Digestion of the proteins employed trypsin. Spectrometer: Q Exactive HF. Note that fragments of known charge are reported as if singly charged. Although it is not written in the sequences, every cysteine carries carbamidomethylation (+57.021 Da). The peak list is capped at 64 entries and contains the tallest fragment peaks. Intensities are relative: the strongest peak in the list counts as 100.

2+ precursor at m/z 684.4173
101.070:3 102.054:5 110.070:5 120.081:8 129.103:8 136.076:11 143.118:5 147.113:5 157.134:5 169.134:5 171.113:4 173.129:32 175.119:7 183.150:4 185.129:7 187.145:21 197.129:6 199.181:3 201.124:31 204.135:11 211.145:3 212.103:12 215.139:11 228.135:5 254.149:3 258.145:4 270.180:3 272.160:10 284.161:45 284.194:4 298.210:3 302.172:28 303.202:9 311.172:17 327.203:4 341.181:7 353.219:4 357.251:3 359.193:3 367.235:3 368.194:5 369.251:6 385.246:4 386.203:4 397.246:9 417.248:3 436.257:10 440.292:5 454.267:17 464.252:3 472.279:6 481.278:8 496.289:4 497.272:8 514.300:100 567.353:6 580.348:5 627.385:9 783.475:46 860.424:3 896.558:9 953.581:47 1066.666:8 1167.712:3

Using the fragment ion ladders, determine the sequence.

In neutral form, the 2+ precursor at m/z 684.4173 has a mass of 1366.820 Da.

y ions, from the C-terminus, starting at water plus a proton (19.018):
y1 147.113: +128.095 = K
y2 204.135: +57.022 = G
y3 303.202: +99.067 = V
y4 417.248: +114.046 = N
y5 514.300: +97.052 = P
y6 627.385: +113.085 = L/I
y? 783.475: +156.090 = a gap (could be R, or G + V, in either order)
y? 896.558: +113.083 = L/I
y? 953.581: +57.023 = G
y? 1066.666: +113.085 = L/I
y? 1167.712: +101.046 = T
Last y -> MH+ (whole peptide): 200.12 = a gap (could be L/I + S, or T + V, in either order)

The b series goes from the N-terminus, and its starting value is a proton (1.007):
b2 201.124: +200.117 = a gap (could be L/I + S, or T + V, in either order)
b3 302.172: +101.048 = T
b5 472.279: +170.107 = a gap (could be A + V, or G + L/I, in either order)

Putting the steps together: <gap 200.117>TLGL<gap 156.090>LPNVGK. This is not a full sequence. I and L are not distinguished.

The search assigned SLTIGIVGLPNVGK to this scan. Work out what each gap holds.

- SL: calculated 200.116, observed 200.117
- VG: calculated 156.090, observed 156.090
Calculated mass 1366.818 Da; observed 1366.820 Da.

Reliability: very high
Annotated peaks: 129.103 is y1-18, 143.118 is int IG-28, 147.113 is y1, 171.113 is int IG, 173.129 is a2, 183.150 is int LP-28, 187.145 is int LT-28, 197.129 is int LT-18, 201.124 is b2, 204.135 is y2, 211.145 is int LP, 212.103 is int PN, 215.139 is int LT, 254.149 is int TIG-18, 270.180 is int GIV, 272.160 is int TIG, 284.161 is b3-18, 302.172 is b3, 303.202 is y3, 311.172 is int PNV, 327.203 is int GIVG, 367.235 is int VGLP, 368.194 is int PNVG, 385.246 is int LTIG, 397.246 is b4-18, 417.248 is y4, 454.267 is b5-18, 472.279 is b5, 497.272 is y5-17, 514.300 is y5, 567.353 is b6-18, 627.385 is y6, 783.475 is y8, 896.558 is y9, 953.581 is y10, 1066.666 is y11, 1167.712 is y12